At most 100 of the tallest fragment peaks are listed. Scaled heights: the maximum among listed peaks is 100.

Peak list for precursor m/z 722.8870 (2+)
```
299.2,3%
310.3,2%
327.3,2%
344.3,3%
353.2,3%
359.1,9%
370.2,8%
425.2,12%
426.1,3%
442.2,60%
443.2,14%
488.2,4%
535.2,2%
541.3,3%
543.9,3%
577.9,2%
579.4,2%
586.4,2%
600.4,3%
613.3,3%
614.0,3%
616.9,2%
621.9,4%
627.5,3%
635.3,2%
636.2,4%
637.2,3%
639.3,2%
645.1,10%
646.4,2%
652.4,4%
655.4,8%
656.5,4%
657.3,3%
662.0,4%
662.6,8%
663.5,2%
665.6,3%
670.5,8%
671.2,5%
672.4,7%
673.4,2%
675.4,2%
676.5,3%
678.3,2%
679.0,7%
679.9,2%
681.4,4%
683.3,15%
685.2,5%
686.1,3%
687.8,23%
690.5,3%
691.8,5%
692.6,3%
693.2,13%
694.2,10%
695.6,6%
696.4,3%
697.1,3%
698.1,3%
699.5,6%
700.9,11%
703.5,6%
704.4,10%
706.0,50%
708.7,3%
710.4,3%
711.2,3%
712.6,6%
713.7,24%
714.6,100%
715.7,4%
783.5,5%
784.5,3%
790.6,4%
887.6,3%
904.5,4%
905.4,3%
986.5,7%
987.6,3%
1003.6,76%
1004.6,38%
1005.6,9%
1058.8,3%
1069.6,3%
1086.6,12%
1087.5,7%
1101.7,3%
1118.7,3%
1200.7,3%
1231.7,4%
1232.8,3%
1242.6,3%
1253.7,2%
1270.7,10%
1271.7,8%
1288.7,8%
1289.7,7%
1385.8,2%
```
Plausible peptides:
1. RGLDVNKC[+71.0371]EIAR, 90%
Modified residues: propionamide on C8 | Chemical formula: C59H105N21O19S | Monoisotopic mass: 1443.7616 Da | Precursor mass error: -1.5 ppm | Matched intensity: 43% | Bonds covered: 10 of 11 | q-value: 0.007 | Protein: Coronin-1C (Coro1c, Q9WUM4) | Residues: 323-334 | Species: Mus musculus
Peaks accounted for: 299.2 -> a3+ | 310.3 -> b3-NH3+ | 327.3 -> b3+ | 359.1 -> y3+ | 425.2 -> b4-NH3+ | 426.1 -> b4-NH3+ M+1 | 442.2 -> b4+ | 443.2 -> b4+ M+1 | 488.2 -> y4+ | 541.3 -> b5+ | 645.1 -> y11++ | 655.4 -> b6+ | 656.5 -> b6+ M+1 | 713.7 -> precursor-H2O++ | 783.5 -> b7+ | 784.5 -> b7+ M+1 | 904.5 -> y7+ | 905.4 -> y7+ M+1 | 986.5 -> y8-NH3+ | 987.6 -> y8-NH3+ M+1 | 1003.6 -> y8+ | 1004.6 -> y8+ M+1 | 1069.6 -> b9-NH3+ | 1086.6 -> b9+ | 1087.5 -> b9+ M+1 | 1231.7 -> y10+ | 1232.8 -> y10+ M+1 | 1253.7 -> b11-NH3+ | 1270.7 -> b11+ | 1288.7 -> y11+ | 1289.7 -> y11+ M+1

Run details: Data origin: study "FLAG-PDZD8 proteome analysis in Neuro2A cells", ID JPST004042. organism=Mus musculus. The study identifies proteins that bind PDZD8 in mouse Neuro2A cells. The FLAG-PDZD8 complex was immunopurified from cells stably expressing FLAG-PDZD8 or a control vector, separated by SDS-PAGE and analysed by shotgun proteomics; proteins found in the control were subtracted. Experimental condition: strain: Neuro2A; material: cells; extract: anti-FLAG immunoprecipitate, SDS-PAGE separated. Proteins were proteolysed with trypsin. Instrument of acquisition: LTQ Orbitrap. Low-resolution MS/MS; allow 0.5 m/z on fragment masses.